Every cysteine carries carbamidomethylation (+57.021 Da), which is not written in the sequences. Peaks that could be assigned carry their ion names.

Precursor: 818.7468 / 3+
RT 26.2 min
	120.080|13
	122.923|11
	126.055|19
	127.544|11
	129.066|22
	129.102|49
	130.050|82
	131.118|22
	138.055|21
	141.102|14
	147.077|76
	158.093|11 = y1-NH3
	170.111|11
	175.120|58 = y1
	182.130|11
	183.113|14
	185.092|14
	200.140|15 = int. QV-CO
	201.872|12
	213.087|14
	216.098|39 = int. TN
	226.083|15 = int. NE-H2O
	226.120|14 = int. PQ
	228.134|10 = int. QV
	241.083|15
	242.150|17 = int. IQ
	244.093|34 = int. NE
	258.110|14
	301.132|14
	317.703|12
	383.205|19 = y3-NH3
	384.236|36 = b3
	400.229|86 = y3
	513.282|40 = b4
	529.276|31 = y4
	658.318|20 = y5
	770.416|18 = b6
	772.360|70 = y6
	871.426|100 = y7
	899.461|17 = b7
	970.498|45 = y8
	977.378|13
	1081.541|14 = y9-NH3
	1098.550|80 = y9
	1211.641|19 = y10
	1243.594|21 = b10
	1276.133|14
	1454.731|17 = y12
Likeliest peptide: RQVEKEETNEIQVVNEEPQR (very strong, 99%)
Elemental formula: C101H168N32O39
Calculated mass: 2453.2146 Da
Share of listed intensity explained: 63%
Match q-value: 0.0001
Protein: Golgi membrane protein 1 (GOLM1, Q8NBJ4)
Position in protein: 248-267
Species: Homo sapiens
Neutral mass: 2453.219 Da
Stretches of unproven order: R1-V3, K5-E6, N9-E10, P18-Q19

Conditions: Biological source: Homo sapiens. The study searches for new candidate p53-regulated genes using cancer cell lines exposed to p53-activating agents. For proteomics, A549 cells were left untreated or treated with actinomycin D plus nutlin-3a, and both cell lysates and conditioned serum-free medium (secretome) were analysed by label-free LC-MS/MS in triplicate. Recorded for this sample: strain: A549; time: 48 h; medium: DMEM + 10% FBS 24 h, then serum-free DMEM 24 h. Enzymatic digestion was performed using trypsin. Instrument: Q Exactive, HCD.